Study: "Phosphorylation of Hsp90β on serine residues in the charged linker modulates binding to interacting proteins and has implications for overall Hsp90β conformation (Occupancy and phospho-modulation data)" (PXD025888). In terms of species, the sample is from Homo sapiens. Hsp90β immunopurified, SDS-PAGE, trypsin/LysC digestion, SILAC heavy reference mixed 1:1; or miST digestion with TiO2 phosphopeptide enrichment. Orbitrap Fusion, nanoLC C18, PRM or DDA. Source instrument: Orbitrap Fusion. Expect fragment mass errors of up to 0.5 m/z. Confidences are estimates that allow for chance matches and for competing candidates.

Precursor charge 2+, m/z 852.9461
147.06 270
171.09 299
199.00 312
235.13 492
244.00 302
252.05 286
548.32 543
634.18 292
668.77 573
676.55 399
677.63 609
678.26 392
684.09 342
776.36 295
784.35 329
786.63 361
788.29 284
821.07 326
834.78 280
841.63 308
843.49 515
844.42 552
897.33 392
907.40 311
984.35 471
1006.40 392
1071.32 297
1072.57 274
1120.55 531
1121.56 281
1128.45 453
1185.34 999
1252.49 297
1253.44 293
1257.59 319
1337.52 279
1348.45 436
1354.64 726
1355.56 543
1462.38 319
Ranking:
1) DVK[Label:13C(6)15N(2)]PHNVMIDHQQK[Label:13C(6)15N(2)], probability 0.99
Modifications: a heavy SILAC label on K3 and a heavy SILAC label on K14
Chemical formula: C60[13C]12H117N19[15N]4O22S
Precursor error: +1.7 ppm
Matched intensity: 26%
Protein: Casein kinase II subunit alpha' (CSNK2A2, P19784)
Measured neutral mass: 1703.878 Da
Matched peaks:
y4	548.32
y6	776.36
y7	907.40
y8	1006.40
y9	1120.55
y9 13C	1121.56
y10	1257.59
y11-17	1337.52
y11	1354.64
y11 13C	1355.56